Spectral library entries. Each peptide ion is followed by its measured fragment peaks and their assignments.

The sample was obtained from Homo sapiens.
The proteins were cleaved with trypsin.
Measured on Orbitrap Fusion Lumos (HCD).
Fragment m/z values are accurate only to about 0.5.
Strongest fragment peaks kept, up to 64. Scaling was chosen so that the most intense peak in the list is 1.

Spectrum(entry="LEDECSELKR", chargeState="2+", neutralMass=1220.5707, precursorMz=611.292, peak_list=[(129.2,0.064),(147.2,0.047),(169.1,0.048),(175.2,0.148,"y1"),(196.2,0.464),(197.1,0.094),(215.2,0.588,"a2"),(216.1,0.055),(217.1,0.050),(224.2,0.599),(243.1,0.342,"b2"),(244.1,0.052),(245.1,0.088),(260.2,0.042),(285.2,0.126,"y2-H2O"),(303.2,0.055,"y2"),(325.2,0.073),(327.1,0.037),(339.2,0.038),(352.1,0.068),(353.2,0.345),(356.1,0.079),(358.1,0.132,"b3"),(367.1,0.050),(368.2,0.059,"y6 2+"),(370.1,0.041),(410.2,0.074),(416.3,0.094,"y3"),(423.9,0.105,"y7-H2O 2+"),(432.8,0.052,"y7 2+"),(437.2,0.056),(438.2,0.121),(441.1,0.043),(454.2,0.068),(465.2,0.057),(481.6,0.058),(482.2,0.457),(490.2,0.108,"y8 2+"),(490.8,0.085),(495.2,0.045),(537.1,0.061),(545.6,0.254),(546.4,0.085),(554.9,0.192,"y9 2+"),(567.2,0.160),(583.3,0.574),(593.3,0.252),(594.2,0.064),(602.5,0.068),(632.4,0.183,"y5"),(633.4,0.045,"y5 13C"),(735.3,0.337,"y6"),(736.3,0.127,"y6 13C"),(846.3,0.042,"y7-H2O"),(864.4,0.242,"y7"),(865.3,0.105,"y7 13C"),(961.4,0.043,"y8-H2O"),(962.3,0.069,"y8-NH3"),(979.4,1.000,"y8"),(980.4,0.477,"y8 13C"),(1090.4,0.059,"y9-H2O"),(1091.3,0.043,"y9-H2O 13C"),(1108.4,0.287,"y9"),(1109.5,0.147,"y9 13C")])
P(correct): 0.99